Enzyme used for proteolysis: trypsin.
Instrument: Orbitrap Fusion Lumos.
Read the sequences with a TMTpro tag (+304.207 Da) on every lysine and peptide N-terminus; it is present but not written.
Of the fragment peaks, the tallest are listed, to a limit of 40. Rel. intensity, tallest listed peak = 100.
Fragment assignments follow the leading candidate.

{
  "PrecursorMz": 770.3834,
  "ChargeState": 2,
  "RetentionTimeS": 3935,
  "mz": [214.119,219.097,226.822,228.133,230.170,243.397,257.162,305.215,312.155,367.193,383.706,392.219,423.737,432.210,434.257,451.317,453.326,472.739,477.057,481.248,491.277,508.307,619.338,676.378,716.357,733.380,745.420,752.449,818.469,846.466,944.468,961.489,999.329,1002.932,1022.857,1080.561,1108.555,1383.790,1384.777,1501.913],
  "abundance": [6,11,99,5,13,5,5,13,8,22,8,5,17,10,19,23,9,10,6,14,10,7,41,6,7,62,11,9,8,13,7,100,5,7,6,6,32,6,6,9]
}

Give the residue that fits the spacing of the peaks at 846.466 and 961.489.
Taking the difference yields 115.023, in agreement with aspartate (D), residue mass 115.027.

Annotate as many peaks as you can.
961.489 b6; 733.380 b4; 619.338 b3; 1108.555 b7; 434.257 b1; 305.215 tag ion; 846.466 b5; 219.097 y2; 491.277 b2; 432.210 y5; 818.469 a5; 944.468 b6-NH3; 716.357 b4-NH3; 1080.561 a7; 214.119 internal VGG; 228.133 internal NL

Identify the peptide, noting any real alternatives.
EGQNLDFVGGAE, confident

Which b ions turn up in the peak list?
b1, b2, b3, b4, b5, b6 and b7.

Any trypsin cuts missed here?
Zero missed sites.